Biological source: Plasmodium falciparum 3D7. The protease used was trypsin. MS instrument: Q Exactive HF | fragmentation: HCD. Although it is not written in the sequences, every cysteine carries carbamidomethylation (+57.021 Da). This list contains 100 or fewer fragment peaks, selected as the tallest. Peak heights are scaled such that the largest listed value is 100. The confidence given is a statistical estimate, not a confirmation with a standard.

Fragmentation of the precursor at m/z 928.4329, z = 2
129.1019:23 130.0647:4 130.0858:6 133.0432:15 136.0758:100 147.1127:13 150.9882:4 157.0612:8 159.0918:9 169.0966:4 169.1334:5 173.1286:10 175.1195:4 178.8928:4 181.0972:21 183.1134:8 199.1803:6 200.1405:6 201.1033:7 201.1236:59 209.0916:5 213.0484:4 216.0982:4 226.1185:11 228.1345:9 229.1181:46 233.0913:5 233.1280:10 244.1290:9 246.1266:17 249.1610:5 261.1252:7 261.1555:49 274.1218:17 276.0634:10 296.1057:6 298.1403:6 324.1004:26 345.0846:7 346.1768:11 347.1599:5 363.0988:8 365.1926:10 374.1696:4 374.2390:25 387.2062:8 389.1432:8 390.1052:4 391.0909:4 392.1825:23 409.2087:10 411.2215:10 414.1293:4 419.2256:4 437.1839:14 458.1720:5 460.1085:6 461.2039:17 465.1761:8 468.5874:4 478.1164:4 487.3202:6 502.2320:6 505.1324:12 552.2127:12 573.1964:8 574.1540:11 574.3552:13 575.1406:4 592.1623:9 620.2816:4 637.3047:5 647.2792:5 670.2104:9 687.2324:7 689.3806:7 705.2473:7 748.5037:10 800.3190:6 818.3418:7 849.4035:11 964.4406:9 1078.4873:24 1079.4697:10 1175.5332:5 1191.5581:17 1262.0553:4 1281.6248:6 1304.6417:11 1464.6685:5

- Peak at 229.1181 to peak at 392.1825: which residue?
  The match is tyrosine (Y): gap 163.0644, residue mass 163.0633.

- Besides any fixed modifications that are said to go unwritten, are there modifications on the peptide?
  No, nothing to report.

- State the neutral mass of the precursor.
  The calculation (m/z − 1.00728) × 2 returns 1854.851 Da.

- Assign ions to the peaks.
  y(1) +K (147.1127), y(2) +N (261.1555), y(3) +I (374.2390), y(4) +I (487.3202), y(5) +S (574.3552), y(6) +D (689.3806), y(7) +C (849.4035), y(8) +D (964.4406), y(9) +N (1078.4873), y(10) +I (1191.5581), y(11) +L (1304.6417), y(12) +C (1464.6685), b(2) +DL (229.1181), b(3) +Y (392.1825), b(4) +C (552.2127), y(1)-18 (129.1019), y(1)-17 (130.0858), y(2)-17 (244.1290), b(3)-18 (374.1696), b(5)-18 (647.2792), a(2) (201.1236), internal IN-28 (200.1405), internal IN (228.1345), internal CL-28 (246.1266), internal CL (274.1218), internal DC (276.0634), internal YC-28 (296.1057), internal YC (324.1004), internal CDS-18 (345.0846), internal CDS (363.0988), internal CLI (387.2062), internal NDC (390.1052), internal DCD (391.0909), internal LYC (437.1839), internal NDCD (505.1324), immonium C(cam) (133.0432), immonium Y (136.0758)

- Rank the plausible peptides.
  - DLYCLINDCDSIINK	0.99

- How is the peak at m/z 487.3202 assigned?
  m/z 487.3202 = y(4); the last 4 residues (IINK), charge 1+.